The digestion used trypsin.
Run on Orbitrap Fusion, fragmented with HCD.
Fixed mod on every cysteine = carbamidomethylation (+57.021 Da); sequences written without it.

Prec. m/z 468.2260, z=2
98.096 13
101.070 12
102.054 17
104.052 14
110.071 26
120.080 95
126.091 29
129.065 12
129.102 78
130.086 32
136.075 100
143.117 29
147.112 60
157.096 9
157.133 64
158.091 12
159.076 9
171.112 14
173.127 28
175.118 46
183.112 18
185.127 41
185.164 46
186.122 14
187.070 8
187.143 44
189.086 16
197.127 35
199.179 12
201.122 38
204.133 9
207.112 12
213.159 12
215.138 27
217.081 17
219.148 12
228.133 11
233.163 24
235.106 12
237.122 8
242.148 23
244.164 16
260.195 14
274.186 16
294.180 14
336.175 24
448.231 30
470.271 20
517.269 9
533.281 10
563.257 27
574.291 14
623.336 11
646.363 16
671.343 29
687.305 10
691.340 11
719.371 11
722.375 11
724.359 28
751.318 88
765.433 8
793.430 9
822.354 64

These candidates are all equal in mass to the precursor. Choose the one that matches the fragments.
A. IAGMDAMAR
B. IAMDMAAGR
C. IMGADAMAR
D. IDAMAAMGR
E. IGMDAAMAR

A, IAGMDAMAR. Matched b and y ions stand at 7 for A, 4 for B, 4 for C, 2 for D and 4 for E.

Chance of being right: 99%
Identified fragments: 104.052 imm(M), 157.133 a2, 158.091 y1-NH3, 175.118 y1, 185.127 b2, 242.148 b3, 448.231 y4, 563.257 y5, 751.318 y7, 822.354 y8